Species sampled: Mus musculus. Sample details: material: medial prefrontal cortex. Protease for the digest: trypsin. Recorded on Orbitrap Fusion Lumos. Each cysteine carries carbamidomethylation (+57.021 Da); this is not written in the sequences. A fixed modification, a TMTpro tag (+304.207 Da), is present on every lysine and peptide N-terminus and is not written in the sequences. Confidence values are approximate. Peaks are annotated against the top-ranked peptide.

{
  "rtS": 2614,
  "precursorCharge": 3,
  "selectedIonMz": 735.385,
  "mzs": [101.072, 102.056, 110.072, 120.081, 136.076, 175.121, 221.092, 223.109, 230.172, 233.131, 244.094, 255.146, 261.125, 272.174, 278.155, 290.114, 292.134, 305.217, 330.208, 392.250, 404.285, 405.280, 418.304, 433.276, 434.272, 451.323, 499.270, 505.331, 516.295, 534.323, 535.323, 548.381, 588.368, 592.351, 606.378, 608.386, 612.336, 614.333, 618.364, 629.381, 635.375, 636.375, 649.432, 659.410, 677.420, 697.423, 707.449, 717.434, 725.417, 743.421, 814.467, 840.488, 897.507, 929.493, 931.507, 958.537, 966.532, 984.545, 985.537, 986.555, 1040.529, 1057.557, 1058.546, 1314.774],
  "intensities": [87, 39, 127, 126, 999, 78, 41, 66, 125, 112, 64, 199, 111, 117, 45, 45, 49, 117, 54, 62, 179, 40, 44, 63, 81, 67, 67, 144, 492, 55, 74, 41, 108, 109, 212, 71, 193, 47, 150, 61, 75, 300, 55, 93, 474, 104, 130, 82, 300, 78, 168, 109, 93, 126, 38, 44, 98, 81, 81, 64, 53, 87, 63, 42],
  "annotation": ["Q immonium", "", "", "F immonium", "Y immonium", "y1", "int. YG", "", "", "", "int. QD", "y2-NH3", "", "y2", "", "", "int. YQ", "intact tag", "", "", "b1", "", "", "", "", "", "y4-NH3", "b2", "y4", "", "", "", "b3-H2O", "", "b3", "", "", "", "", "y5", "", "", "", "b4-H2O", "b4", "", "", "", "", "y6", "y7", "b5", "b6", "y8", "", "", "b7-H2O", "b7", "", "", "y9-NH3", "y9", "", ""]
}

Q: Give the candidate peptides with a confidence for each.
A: VTTAYGSYQDANIPFPR [0.99]

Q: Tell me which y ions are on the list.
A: y1, y2, y4, y5, y6, y7, y8 and y9.